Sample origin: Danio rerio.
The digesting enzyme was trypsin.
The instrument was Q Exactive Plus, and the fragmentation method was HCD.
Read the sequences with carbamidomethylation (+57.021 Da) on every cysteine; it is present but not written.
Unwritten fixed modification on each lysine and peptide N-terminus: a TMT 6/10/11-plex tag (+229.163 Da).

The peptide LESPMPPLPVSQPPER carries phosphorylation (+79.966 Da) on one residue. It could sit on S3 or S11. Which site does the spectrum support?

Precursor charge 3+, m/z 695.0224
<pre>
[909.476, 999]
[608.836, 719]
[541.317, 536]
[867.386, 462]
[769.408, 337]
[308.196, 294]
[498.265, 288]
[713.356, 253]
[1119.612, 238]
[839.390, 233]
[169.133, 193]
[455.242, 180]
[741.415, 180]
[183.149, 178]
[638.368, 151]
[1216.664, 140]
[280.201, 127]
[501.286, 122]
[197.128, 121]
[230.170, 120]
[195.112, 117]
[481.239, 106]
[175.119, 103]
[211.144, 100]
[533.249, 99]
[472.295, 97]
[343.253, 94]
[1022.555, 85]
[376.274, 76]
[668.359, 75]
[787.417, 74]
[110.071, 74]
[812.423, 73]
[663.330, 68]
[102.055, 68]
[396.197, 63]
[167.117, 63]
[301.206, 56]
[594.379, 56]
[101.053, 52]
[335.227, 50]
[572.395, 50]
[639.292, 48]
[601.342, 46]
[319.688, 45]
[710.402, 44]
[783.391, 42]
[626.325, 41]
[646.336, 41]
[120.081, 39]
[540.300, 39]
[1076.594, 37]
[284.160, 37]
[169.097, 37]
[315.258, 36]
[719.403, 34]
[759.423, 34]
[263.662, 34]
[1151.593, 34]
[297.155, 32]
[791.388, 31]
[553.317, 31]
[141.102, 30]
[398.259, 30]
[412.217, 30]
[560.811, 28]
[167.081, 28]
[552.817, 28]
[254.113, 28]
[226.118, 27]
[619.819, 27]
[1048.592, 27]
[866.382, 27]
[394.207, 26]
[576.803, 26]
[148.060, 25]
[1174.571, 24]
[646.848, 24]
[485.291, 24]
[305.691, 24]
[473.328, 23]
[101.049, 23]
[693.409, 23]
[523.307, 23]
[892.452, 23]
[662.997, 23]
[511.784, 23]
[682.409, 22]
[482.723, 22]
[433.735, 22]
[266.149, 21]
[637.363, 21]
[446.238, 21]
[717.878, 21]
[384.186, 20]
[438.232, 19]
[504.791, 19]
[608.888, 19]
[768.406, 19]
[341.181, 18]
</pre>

The modification is located at S3, i.e. LES[Phospho]PMPPLPVSQPPER. y11²⁺ at 608.836, b5 at 867.386 and y8 at 909.476 can be matched with the modification on S3, but not with it on S11.

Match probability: 0.99
Fragment ions: 102.055 -> Imm-E | 167.117 -> internal PP-CO | 169.133 -> internal PV-CO | 175.119 -> y1 | 183.149 -> internal PL-CO | 195.112 -> internal PP | 197.128 -> internal PV | 211.144 -> internal PL | 226.118 -> internal QP | 230.170 -> tag ion | 266.149 -> internal PVS-H2O | 284.160 -> internal PVS | 308.196 -> internal PPL | 315.258 -> a1 | 343.253 -> b1 | 384.186 -> y3-NH3 | 412.217 -> internal PVSQ | 446.238 -> y8-H2O²⁺ | 455.242 -> y8²⁺ | 472.295 -> b2 | 481.239 -> y4-NH3 | 498.265 -> y4 | 511.784 -> y9²⁺ | 541.317 -> b3-H3PO4 | 608.836 -> y11²⁺ | 626.325 -> y5 | 638.368 -> b4-H3PO4 | 639.292 -> b3 | 713.356 -> y6 | 769.408 -> b5-H3PO4 | 812.423 -> y7 | 839.390 -> a5 | 867.386 -> b5 | 892.452 -> y8-NH3 | 909.476 -> y8 | 1022.555 -> y9 | 1076.594 -> b8-H3PO4 | 1119.612 -> y10 | 1174.571 -> b8 | 1216.664 -> y11